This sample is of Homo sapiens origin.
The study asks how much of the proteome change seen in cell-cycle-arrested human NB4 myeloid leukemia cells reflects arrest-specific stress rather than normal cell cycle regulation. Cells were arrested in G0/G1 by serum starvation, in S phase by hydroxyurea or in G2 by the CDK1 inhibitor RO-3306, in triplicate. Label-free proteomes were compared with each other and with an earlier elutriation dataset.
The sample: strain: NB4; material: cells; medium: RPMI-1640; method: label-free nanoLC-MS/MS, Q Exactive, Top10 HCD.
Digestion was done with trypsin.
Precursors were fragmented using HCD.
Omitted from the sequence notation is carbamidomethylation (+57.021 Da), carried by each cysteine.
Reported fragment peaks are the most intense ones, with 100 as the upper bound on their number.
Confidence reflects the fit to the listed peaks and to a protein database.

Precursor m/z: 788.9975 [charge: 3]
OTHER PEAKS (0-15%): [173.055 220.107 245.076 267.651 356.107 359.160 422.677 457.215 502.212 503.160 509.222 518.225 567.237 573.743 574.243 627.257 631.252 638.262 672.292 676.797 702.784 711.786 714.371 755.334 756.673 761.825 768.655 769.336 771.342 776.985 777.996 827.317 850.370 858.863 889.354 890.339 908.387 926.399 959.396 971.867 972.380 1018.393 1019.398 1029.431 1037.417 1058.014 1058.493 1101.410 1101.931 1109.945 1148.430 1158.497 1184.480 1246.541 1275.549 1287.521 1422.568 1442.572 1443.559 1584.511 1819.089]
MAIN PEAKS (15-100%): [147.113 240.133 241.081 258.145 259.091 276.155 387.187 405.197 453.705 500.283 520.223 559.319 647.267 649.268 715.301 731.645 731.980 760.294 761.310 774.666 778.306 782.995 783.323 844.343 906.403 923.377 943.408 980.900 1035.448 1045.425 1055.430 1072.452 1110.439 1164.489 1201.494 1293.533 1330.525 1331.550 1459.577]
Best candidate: [Carbamyl]-EQREEEVEEEEKEEDEEK (prob. 99%)
Modifications: carbamylation on the N-terminus; Molecular formula: C93H145N25O47; Explained intensity: 76%; From protein: HIRA-interacting protein 3 (HIRIP3, Q9BW71); Protein positions: 237-254; Order taken from the database: Q2-R3
Fragment assignments:
m/z 147.11: y1
m/z 173.06: b1
m/z 220.11: b3-18^2+
m/z 241.08: internal EE-18
m/z 245.08: internal ED
m/z 258.15: y2-18
m/z 259.09: internal EE
m/z 276.16: y2
m/z 387.19: y3-18
m/z 405.20: y3
m/z 422.68: b6^2+
m/z 453.71: y7^2+
m/z 457.22: b3
m/z 502.21: y4-18
m/z 503.16: internal EEDE
m/z 509.22: y8-18^2+
m/z 518.23: y8^2+
m/z 520.22: y4
m/z 573.74: y9-18^2+
m/z 574.24: y9-18^2+ iso1
m/z 631.25: y5-18
m/z 638.26: y10-18^2+
m/z 647.27: y10^2+
m/z 649.27: y5
m/z 702.78: y11-18^2+
m/z 711.79: y11^2+
m/z 715.30: b5
m/z 731.65: y17^3+
m/z 731.98: y17^3+ iso1
m/z 760.29: y6-18
m/z 778.31: y6
m/z 783.00: p-18^3+
m/z 783.32: p-17^3+
m/z 827.32: b6-17
m/z 844.34: b6
m/z 858.86: b13^2+
m/z 906.40: y7
m/z 923.38: b14^2+
m/z 943.41: b7
m/z 972.38: b15-17^2+
m/z 980.90: b15^2+
m/z 1035.45: y8
m/z 1045.43: b16^2+
m/z 1055.43: b8-17
m/z 1072.45: b8
m/z 1101.41: b17-17^2+
m/z 1109.95: b17^2+
m/z 1164.49: y9
m/z 1184.48: b9-17
m/z 1201.49: b9
m/z 1293.53: y10
m/z 1330.53: b10
m/z 1422.57: y11
m/z 1442.57: b11-17
m/z 1459.58: b11